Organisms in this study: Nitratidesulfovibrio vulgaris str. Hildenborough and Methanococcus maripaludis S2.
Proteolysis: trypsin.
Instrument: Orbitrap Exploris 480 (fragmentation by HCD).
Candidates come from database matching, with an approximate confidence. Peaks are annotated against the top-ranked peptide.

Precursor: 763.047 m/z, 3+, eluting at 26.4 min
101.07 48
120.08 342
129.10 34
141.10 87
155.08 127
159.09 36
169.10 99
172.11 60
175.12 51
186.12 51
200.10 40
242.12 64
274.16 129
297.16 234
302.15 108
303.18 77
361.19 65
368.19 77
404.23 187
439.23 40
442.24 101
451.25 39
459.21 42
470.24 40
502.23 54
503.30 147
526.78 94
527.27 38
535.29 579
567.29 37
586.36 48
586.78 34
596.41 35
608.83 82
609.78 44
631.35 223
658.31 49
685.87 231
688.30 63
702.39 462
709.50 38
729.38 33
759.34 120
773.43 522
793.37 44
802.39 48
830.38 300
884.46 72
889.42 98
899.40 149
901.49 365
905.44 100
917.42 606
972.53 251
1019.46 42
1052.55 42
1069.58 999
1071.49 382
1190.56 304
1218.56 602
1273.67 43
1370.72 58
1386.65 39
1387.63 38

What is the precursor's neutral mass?
(m/z − 1.00728) × 3 = 2286.119 Da.

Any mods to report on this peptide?
No modification to report.

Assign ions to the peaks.
| m/z | ion |
|---|---|
| 175.12 | y1 +R |
| 303.18 | y3 +GA |
| 404.23 | y4 +T |
| 503.30 | y5 +V |
| 631.35 | y6 +Q |
| 702.39 | y7 +A |
| 773.43 | y8 +A |
| 901.49 | y9 +Q |
| 451.25 | y9++ |
| 972.53 | y10 +A |
| 1069.58 | y11 +P |
| 535.29 | y11++ |
| 608.83 | y12++ +F |
| 1273.67 | y13 +G |
| 1370.72 | y14 +P |
| 685.87 | y14++ |
| 729.38 | y15++ +S |
| 502.23 | b4 |
| 688.30 | b5 +W |
| 759.34 | b6 +A |
| 830.38 | b7 +A |
| 917.42 | b8 +S |
| 459.21 | b8++ |
| 1071.49 | b10 +PG |
| 1218.56 | b11 +F |
| 609.78 | b11++ |
| 658.31 | b12++ +P |
| 1386.65 | b13 +A |
| 793.37 | b15++ +QA |
| 884.46 | y9-NH3 |
| 442.24 | y9-H2O++ |
| 1052.55 | y11-NH3 |
| 526.78 | y11-NH3++ |
| 899.40 | b8-H2O |
| 802.39 | a7 |
| 889.42 | a8 |
| 1190.56 | a11 |
| 141.10 | int PA-CO |
| 155.08 | int PG |
| 169.10 | int PA |
| 172.11 | int AQ-CO |
| 200.10 | int AQ |
| 242.12 | int SPG |
| 297.16 | int PAQ |
| 302.15 | int PGF |
| 368.19 | int PAQA |
| 439.23 | int PAQAA |
| 470.24 | int PGFPA |
| 567.29 | int PAQAAQ |
| 101.07 | immonium Q |
| 120.08 | immonium F |
| 159.09 | immonium W |

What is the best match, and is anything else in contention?
SREEWAASPGFPAQAAQVTGAR (confidence 99%)

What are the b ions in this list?
b4, b5, b6, b7, b8, b10, b11, b12, b13 and b15.

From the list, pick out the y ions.
y1, y3, y4, y5, y6, y7, y8, y9, y10, y11, y12, y13, y14 and y15.

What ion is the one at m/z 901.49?
m/z 901.49 represents y9, namely the last 9 residues (QAAQVTGAR), charge 1+.

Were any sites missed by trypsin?
Count: 1. Location: after R2.